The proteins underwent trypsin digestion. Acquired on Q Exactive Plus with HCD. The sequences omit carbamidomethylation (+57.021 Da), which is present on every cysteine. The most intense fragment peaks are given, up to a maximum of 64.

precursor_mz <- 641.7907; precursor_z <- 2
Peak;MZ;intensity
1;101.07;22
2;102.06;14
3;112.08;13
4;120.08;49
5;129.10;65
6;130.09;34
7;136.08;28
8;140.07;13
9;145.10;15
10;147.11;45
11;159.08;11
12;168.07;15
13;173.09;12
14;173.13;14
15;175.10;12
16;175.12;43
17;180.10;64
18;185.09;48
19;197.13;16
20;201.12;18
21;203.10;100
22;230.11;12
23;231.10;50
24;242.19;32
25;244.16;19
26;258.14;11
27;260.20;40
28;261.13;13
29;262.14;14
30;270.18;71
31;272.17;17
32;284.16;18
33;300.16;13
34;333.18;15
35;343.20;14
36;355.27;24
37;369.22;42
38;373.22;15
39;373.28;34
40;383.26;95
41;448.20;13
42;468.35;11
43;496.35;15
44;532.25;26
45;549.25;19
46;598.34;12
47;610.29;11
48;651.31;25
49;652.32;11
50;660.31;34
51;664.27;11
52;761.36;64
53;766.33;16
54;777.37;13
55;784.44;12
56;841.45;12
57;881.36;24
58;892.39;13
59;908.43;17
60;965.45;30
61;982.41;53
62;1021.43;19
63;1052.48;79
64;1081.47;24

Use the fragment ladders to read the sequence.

Precursor m/z 641.7907 at 2+ works out to 1281.567 Da neutral mass.

The y series goes from the C-terminus, and its starting value is water plus a proton (19.018):
y1 175.12: +156.10 = R
y2 272.17: +97.05 = P
y3 369.22: +97.05 = P
y4 532.25: +163.03 = M(+31.99)
y5 660.31: +128.06 = Q
y6 761.36: +101.05 = T
y7 908.43: +147.07 = F
y8 965.45: +57.02 = G
y9 1052.48: +87.03 = S
Gap from the last y ion to MH+: 230.09 = possibly E + T, or M + V (order not shown)

Combined: [230.09 Da]SGFTQM(diox)PPR. These steps give only the mass of each gap.

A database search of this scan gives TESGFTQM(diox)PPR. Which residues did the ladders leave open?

The gap of 230.09 is TE, calculated 230.090.
Total: 1281.566 Da calculated, 1281.567 Da from the precursor.

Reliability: 0.90
Ions assigned: 203.10 a2, 1052.48 y9, 761.36 y6, 231.10 b2, 120.08 F immonium, 175.12 y1, 369.22 y3, 660.31 y5, 965.45 y8, 532.25 y4, 101.07 Q immonium, 272.17 y2, 908.43 y7, 102.06 E immonium